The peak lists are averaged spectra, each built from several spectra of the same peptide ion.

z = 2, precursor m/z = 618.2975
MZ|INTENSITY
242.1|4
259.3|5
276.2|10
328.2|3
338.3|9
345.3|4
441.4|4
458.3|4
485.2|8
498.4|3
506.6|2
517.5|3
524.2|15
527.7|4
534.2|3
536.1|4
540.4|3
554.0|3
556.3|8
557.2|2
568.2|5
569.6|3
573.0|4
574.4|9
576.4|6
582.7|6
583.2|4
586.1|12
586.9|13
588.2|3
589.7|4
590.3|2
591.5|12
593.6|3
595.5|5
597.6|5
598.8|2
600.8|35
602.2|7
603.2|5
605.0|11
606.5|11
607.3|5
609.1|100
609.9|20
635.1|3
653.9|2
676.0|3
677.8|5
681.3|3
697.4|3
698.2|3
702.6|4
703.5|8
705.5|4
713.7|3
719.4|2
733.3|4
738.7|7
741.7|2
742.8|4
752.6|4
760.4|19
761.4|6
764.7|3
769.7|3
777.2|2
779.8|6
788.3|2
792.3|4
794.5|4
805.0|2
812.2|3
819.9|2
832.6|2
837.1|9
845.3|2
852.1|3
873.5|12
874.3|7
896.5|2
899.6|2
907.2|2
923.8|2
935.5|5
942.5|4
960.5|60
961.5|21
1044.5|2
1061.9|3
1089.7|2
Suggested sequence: FQSLGM[Oxidation]AFYR 0.99
Monoisotopic mass: 1234.5805 Da
Matched intensity: 40%
Backbone bonds with an ion: 5 of 9
Taxon: Schizosaccharomyces pombe
Peak annotations: 276.2 b2 | 338.3 y2 | 345.3 b3-H2O | 458.3 b4-H2O | 556.3 y4 | 557.2 y4 M+1 | 609.1 prec-H2O 2+ | 733.3 b7-H2O | 760.4 y6 | 761.4 y6 M+1 | 873.5 y7 | 942.5 y8-H2O | 960.5 y8 | 961.5 y8 M+1 | 1044.5 b9-NH3

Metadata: Derived from Schizosaccharomyces pombe. Fragmented by CID. Fragment tolerance: 0.5 m/z.